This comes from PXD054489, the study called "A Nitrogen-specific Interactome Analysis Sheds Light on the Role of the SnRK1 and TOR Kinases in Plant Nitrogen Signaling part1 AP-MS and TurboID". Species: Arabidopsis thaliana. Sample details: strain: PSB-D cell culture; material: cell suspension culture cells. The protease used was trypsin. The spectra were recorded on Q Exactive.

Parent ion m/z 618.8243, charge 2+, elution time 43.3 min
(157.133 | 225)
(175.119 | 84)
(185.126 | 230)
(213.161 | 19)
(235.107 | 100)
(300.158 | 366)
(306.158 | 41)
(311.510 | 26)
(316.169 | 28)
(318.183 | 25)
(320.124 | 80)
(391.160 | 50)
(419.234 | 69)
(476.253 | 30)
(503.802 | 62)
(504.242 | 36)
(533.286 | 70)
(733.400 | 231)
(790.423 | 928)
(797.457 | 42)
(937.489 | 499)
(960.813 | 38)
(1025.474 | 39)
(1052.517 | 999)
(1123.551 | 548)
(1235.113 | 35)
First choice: IADFGLSNIMR
P(correct): 0.99
Competing matches: nothing close
Mods: none
Molecular formula: C54H89N15O16S
Theoretical neutral mass: 1235.6332 Da
Mass error: +0.6 ppm
Intensity explained: 90%
Cleavages seen: 8 of 10
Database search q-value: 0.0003
Order not shown by the fragments: L6-S7, N8-I9
Labelled peaks: 157.133 = a2, 175.119 = y1, 185.126 = b2, 300.158 = b3, 306.158 = y2, 320.124 = int(DFG), 391.160 = int(ADFG), 504.242 = b5, 533.286 = y4, 733.400 = y6, 790.423 = y7, 937.489 = y8, 1052.517 = y9, 1123.551 = y10